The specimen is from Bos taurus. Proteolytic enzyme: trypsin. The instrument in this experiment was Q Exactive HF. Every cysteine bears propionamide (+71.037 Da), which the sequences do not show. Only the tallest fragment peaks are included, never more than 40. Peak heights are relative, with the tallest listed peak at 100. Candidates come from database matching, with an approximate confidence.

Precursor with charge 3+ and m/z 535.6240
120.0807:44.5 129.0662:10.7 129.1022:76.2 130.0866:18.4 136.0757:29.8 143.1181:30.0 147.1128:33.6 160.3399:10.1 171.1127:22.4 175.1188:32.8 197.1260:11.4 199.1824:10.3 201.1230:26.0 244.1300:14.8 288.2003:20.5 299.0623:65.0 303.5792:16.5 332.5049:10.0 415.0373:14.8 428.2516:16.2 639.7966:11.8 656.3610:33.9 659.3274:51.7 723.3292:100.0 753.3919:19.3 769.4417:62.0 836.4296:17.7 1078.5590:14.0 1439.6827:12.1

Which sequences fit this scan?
{"VADKIQ(+0.98)LISNM(+15.99)LDK": 0.98}

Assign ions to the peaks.
147.11 = y1+, 723.33 = y6+, 836.43 = y7+, 1078.56 = y9+, 753.39 = y13++, 171.11 = b2+, 656.36 = b6+, 769.44 = b7+, 129.10 = y1-H2O+, 130.09 = y1-NH3+, 244.13 = y2-H2O+, 143.12 = a2+, 201.12 = int IS, 428.25 = int ADKI

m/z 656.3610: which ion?
The peak at m/z 656.3610 is b6+: the first 6 residues (VADKIQ), charge 1+.

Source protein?
Phosphoglycerate kinase 1 (PGK1, Q3T0P6), residues 217 to 230.

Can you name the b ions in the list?
b2, b6 and b7.

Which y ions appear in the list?
y1, y6, y7, y9 and y13.